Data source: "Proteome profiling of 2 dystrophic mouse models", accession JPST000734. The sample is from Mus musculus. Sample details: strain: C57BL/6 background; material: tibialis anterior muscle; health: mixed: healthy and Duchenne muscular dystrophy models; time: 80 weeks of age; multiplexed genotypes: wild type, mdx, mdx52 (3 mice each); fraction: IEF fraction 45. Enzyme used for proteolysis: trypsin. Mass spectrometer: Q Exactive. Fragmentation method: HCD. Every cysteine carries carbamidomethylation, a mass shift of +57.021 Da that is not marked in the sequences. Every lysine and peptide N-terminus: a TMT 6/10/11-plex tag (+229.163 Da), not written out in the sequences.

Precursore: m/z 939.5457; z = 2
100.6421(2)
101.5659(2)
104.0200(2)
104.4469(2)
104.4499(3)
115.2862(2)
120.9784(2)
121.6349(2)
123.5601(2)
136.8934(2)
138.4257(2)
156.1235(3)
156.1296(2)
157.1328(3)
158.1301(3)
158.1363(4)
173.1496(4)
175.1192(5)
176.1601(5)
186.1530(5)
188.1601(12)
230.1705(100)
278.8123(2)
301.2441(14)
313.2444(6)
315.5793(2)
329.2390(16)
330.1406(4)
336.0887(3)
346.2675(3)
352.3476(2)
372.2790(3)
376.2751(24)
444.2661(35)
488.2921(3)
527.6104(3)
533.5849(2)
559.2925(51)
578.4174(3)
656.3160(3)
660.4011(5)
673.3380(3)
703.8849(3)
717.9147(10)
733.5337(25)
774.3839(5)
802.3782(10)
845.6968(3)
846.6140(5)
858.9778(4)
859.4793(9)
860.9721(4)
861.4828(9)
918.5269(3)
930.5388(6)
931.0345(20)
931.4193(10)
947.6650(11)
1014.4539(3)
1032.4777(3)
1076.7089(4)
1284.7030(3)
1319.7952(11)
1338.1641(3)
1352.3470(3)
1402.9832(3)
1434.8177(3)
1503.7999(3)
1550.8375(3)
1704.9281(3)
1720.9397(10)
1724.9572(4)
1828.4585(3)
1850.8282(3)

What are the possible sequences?
VDDNEETIKK [almost certain]

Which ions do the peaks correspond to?
230.1705 tag ion, 301.2441 a1+, 329.2390 b1+, 376.2751 y1+, 444.2661 b2+, 559.2925 b3+, 656.3160 b4-NH3+, 660.4011 y7++, 673.3380 b4+, 717.9147 y8++, 733.5337 y2+, 774.3839 a5+, 802.3782 b5+, 846.6140 y3+, 930.5388 precursor-H2O++, 931.0345 precursor-NH3++, 931.4193 b6+, 947.6650 y4+, 1014.4539 b7-H2O+, 1032.4777 b7+, 1076.7089 y5+, 1319.7952 y7+, 1434.8177 y8+

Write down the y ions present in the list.
y1, y2, y3, y4, y5, y7 and y8.

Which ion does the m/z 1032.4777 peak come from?
m/z: 1032.4777 | Ion: b7+ | Description: the first 7 residues (VDDNEET), charge 1+

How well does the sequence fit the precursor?
That is an error of +2.9 ppm, since the calculated m/z is 939.5430.

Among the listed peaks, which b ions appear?
b1, b2, b3, b4, b5, b6 and b7.